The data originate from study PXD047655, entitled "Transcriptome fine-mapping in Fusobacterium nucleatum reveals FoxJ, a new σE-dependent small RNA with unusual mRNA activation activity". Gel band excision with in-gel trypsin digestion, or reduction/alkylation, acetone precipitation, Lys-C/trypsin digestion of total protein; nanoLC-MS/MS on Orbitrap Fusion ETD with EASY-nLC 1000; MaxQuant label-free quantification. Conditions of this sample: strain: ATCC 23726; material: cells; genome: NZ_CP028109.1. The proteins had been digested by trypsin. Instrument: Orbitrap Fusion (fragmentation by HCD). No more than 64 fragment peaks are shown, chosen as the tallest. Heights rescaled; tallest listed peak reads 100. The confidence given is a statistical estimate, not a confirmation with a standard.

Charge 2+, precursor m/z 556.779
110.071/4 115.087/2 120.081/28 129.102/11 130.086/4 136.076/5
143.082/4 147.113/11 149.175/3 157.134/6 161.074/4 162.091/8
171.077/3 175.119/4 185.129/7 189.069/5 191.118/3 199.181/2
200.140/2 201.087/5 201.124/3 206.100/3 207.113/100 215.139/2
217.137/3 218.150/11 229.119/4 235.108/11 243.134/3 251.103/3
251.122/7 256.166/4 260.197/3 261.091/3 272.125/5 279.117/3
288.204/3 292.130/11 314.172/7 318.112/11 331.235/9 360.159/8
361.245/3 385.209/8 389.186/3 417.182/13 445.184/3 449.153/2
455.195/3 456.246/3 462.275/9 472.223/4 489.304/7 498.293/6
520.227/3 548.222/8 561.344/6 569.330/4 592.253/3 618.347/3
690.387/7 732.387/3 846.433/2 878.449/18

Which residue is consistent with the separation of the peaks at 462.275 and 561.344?
The peaks are 99.069 apart, matching valine (V) with residue mass 99.068.

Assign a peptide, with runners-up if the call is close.
SFGMEVMIAK 99%

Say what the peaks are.
- a2, 207.113
- imm. F, 120.081
- y8, 878.449
- GMEV internal, 417.182
- y1-H2O, 129.102
- GME internal, 318.112
- y1, 147.113
- b3, 292.130
- b2, 235.108
- y2, 218.150
- y4, 462.275
- y3, 331.235
- MEV internal, 360.159
- IA internal, 185.129
- y6, 690.387
- IA-CO internal, 157.134
- y5, 561.344
- GM internal, 189.069
- EV internal, 229.119
- y1-NH3, 130.086
- GM-CO internal, 161.074
- y2-NH3, 201.124
- ME internal, 261.091
- y2-H2O, 200.140

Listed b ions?
b2 and b3.

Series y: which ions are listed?
y1, y2, y3, y4, y5, y6 and y8.

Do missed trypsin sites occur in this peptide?
None present.